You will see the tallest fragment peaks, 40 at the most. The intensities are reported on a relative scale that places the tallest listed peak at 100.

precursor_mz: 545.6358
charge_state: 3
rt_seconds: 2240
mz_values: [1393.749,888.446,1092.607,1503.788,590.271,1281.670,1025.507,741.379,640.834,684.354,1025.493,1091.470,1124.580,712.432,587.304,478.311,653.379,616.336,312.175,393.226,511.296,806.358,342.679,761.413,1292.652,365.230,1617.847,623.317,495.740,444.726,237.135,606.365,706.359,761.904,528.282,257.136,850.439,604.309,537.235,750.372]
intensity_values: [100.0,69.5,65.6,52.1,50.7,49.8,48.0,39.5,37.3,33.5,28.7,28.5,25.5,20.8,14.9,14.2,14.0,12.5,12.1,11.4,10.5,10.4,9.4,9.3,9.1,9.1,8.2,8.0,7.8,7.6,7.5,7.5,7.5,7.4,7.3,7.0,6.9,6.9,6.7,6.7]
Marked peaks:
  1393.749 y13
  888.446 y8
  1025.507 y9
  741.379 y7
  640.834 y12^2
  684.354 y6
  1124.580 y10
  587.304 y5
  312.175 y2
  393.226 int(GVVH)
  342.679 y6^2
  761.413 y14^2
  444.726 y8^2
  237.135 int(VH)
  257.136 y4-NH3^2
Top hit: LQIGVVHFGPGAFHR
ID confidence: 99%
Mods: none | Formula: C77H115N23O17 | Theoretical neutral mass: 1633.8841 Da | Precursor mass error: +0.9 ppm | Matched intensity: 49% | Bond coverage: 10 of 14 | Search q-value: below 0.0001 | From protein: D-mannonate oxidoreductase (CCNA_01554, A0A0H3C9R1) | Protein's organism: Caulobacter vibrioides | Order not fixed by the main ion series: G4-V5, G11-F13, H14-R15

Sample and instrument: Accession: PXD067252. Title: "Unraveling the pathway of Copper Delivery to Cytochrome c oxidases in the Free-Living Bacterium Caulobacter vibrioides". The origin of the sample is Caulobacter vibrioides NA1000. Experimental condition: strain: NA1000; material: whole cells. Proteolysis: trypsin. Run on timsTOF Pro.